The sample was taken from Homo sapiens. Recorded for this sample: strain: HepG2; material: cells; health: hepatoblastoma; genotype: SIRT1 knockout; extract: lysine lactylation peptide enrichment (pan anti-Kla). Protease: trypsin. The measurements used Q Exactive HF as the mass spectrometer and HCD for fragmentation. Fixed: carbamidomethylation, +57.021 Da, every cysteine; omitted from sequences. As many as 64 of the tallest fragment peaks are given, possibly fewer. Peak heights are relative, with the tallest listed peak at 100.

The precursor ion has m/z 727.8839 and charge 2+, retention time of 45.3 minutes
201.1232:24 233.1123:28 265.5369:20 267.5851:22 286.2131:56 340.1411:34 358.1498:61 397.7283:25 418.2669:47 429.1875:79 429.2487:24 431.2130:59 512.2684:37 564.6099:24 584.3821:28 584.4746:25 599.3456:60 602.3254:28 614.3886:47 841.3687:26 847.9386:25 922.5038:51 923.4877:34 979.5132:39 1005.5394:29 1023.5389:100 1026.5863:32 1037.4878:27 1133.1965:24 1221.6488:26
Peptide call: HGYAPSDLPVK[Lactyl]AK
Estimated probability: 35%
Lower-ranked matches: none close
Identified fragments: 418.27 y3, 614.39 y5, 1026.59 y9, 358.15 b3, 429.19 b4, 841.37 b8, 1037.49 b10, 201.12 y2-NH3, 340.14 b3-H2O